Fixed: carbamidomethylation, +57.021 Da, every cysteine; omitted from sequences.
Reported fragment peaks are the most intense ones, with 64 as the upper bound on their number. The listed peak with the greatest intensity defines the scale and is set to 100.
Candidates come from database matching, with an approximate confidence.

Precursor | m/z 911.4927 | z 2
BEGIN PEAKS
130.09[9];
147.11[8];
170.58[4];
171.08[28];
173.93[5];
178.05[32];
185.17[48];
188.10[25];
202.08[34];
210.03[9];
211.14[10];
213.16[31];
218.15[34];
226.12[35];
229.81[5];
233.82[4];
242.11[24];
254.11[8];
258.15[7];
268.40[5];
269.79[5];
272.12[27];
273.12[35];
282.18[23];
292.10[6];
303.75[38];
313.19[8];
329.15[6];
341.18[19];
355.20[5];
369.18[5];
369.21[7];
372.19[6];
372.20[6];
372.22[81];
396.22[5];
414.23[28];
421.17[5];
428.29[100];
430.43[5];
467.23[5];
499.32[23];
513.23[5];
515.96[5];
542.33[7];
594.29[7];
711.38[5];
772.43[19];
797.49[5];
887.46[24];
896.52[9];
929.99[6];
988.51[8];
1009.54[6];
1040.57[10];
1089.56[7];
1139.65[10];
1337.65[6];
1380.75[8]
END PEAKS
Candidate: GLP[Oxidation]GTP[Oxidation]GAVGSP[Oxidation]GIAGIPQK
Confidence in the match: outside chance, 35%
Alternative assignments: none found
Precursor neutral mass: 1820.971 Da
Peak annotations: 372.22: y3, 341.18: b4, 1040.57: y11, 1139.65: y12, 896.52: y9, 130.09: y1-NH3, 313.19: a4, 147.11: y1, 1380.75: y15, 594.29: b7-H2O, 258.15: y2-NH3, 542.33: y5, 1337.65: b16, 355.20: y3-NH3

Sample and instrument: The sample originates from Equus caballus. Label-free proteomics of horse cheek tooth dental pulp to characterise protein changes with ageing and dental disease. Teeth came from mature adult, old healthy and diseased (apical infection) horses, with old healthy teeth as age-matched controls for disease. Conditions of this sample: material: dental pulp of cheek tooth; extract: guanidine hydrochloride extract. Peptides were produced with trypsin as the protease. Run on Q Exactive HF.